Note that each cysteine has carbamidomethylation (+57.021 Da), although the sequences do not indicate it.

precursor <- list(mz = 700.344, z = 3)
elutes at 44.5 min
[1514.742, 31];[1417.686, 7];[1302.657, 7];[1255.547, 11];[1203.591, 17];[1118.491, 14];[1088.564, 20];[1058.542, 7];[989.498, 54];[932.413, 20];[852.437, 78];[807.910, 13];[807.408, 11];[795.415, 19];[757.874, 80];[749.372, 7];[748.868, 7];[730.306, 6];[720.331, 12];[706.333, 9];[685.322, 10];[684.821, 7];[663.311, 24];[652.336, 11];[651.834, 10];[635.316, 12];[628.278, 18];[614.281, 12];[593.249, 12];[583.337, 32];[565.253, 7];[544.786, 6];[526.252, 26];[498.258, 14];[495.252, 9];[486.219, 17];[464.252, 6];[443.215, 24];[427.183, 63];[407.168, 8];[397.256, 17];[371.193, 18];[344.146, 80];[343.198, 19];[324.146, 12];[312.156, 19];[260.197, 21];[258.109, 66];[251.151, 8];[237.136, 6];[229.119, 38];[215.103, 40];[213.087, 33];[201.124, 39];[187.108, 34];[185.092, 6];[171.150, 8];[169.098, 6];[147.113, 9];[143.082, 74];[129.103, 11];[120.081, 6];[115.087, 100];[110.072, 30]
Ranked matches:
#1 [+43.0058]-VDIDVPDVDVHGPDWHLK - 85%
PTMs: carbamylation on the N-terminus; Matched intensity: 86%; Backbone bonds with an ion: 16 of 17; Source protein: AHNAK nucleoprotein (Ahnak, E9Q616); Organism: Mus musculus; Stretches of unproven order: P13-D14
Fragment annotation: 147.113 -> y1 +K; 260.197 -> y2 +L; 397.256 -> y3 +H; 583.337 -> y4 +W; 795.415 -> y6 +PD; 852.437 -> y7 +G; 989.498 -> y8 +H; 495.252 -> y8^2+; 1088.564 -> y9 +V; 544.786 -> y9^2+; 1203.591 -> y10 +D; 1302.657 -> y11 +V; 651.834 -> y11^2+; 1417.686 -> y12 +D; 1514.742 -> y13 +P; 757.874 -> y13^2+; 807.408 -> y14^2+ +V; 143.082 -> b1 +[+43.0058]-V; 258.109 -> b2 +D; 371.193 -> b3 +I; 486.219 -> b4 +D; 129.103 -> y1-H2O; 748.868 -> y13-H2O^2+; 115.087 -> a1; 343.198 -> a3; 185.092 -> int PD-CO; 187.108 -> int DV-CO; 201.124 -> int DI-CO; 213.087 -> int PD; 215.103 -> int DV; 229.119 -> int DI; 237.136 -> int VH; 251.151 -> int HL; 312.156 -> int DVP; 324.146 -> int WH; 344.146 -> int DID; 407.168 -> int HGPD; 427.183 -> int DVPD; 443.215 -> int DIDV; 526.252 -> int PDVDV; 663.311 -> int PDVDVH; 110.072 -> immonium H; 652.336 -> y11^2+ 13C; 749.372 -> y13-H2O^2+ 13C; 807.910 -> y14^2+ 13C

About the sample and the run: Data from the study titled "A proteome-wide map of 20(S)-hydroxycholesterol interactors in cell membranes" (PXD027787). Sample species: Mus musculus. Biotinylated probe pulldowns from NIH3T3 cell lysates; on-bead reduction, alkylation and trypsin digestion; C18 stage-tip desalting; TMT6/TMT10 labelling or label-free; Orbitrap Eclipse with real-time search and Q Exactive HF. Recorded for this sample: strain: NIH3T3; material: cell lysate; extract: biotinylated 20(S)-hydroxycholesterol probe pulldown. Proteolysis was carried out with trypsin. Fragmentation was carried out by HCD.